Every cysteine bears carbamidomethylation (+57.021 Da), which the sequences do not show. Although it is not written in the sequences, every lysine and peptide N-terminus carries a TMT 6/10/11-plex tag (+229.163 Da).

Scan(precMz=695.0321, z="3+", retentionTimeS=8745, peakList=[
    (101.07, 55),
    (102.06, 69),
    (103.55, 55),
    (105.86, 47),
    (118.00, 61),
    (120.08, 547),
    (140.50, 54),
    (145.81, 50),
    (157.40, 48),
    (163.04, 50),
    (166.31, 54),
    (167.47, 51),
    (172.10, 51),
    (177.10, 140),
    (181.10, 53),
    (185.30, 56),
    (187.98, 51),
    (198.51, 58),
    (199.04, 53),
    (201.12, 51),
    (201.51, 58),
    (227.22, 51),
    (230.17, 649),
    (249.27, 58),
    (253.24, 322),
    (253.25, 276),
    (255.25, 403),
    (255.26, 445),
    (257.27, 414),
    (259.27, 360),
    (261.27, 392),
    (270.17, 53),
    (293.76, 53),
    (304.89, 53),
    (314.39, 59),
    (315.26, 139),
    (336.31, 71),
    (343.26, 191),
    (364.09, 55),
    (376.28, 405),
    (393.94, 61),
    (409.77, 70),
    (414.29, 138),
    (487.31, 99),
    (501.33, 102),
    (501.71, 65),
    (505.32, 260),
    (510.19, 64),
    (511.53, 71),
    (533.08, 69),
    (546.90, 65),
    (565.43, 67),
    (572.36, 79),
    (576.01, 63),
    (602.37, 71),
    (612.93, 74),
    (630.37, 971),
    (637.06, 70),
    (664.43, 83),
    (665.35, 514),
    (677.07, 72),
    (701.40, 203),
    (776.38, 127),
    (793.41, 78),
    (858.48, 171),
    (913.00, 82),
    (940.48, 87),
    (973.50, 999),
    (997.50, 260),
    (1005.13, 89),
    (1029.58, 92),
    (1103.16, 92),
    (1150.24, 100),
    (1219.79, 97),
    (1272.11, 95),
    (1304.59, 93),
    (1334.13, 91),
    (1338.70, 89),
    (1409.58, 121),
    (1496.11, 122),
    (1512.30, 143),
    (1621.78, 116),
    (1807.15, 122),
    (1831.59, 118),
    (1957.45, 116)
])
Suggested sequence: IASEIDDLGFQCEK 99%
Modified residues: only the fixed ones
Chemical formula: C85[13C]8H149N19[15N]2O30S
Precursor neutral mass: 2082.074 Da
Order not shown by the fragments: I5-D6
Assignments:
973.50 b7
630.37 b4
230.17 cleaved tag
120.08 imm F
665.35 y3
376.28 y1
505.32 y2
997.50 y6
343.26 b1
858.48 b6
315.26 a1
414.29 b2
776.38 y4-NH3
501.33 b3
487.31 y2-H2O
940.48 y5
793.41 y4
602.37 a4
102.06 imm E
101.07 imm Q

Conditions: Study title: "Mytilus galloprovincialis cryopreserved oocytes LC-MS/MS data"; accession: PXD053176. Sampled organism(s): Mytilus galloprovincialis. Experimental condition: material: oocytes; multiplexed conditions: seawater control, DMSO 1.5 M, ethylene glycol 1.5 M, each cryoprotectant with flash freezing or monitored slow freezing; fraction: 4. The peptides come from proteins digested with trypsin. The instrument used was LTQ Orbitrap Elite.